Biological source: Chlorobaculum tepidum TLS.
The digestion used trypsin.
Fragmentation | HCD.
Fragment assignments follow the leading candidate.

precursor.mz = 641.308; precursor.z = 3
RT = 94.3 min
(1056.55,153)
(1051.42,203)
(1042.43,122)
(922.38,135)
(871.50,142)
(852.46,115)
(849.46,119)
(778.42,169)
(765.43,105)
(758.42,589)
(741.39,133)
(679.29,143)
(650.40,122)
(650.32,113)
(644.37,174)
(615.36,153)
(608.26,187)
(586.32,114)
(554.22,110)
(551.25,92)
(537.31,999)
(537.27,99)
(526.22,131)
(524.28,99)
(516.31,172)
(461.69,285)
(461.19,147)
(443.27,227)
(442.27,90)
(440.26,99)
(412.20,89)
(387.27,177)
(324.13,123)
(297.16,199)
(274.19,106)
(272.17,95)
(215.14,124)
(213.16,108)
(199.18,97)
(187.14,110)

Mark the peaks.
y2 +VR = 274.19; y3 +I = 387.27; y4 +E = 516.31; y5 +Q = 644.37; y6 +N = 758.42; y7 +I = 871.50; b3 +DAH = 324.13; b4 +H = 461.19; b5 +F = 608.26; b6 +A = 679.29; b8 +QD = 922.38; b8^2+ = 461.69; b9 +E = 1051.42; b9^2+ = 526.22; y6-17 = 741.39; int IV = 213.16

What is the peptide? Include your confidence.
DAHHFAQDEINQEIVR
ID confidence: 0.99
Alternatives: none close

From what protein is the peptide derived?
uroporphyrinogen-III C-methyltransferase (CT2238, Q8KAC5), residues 71 to 86.

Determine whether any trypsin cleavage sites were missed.
No.

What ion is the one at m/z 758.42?
You are looking at y6 at m/z 758.42, which corresponds to the last 6 residues (NQEIVR), charge 1+.

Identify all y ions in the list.
y2, y3, y4, y5, y6 and y7.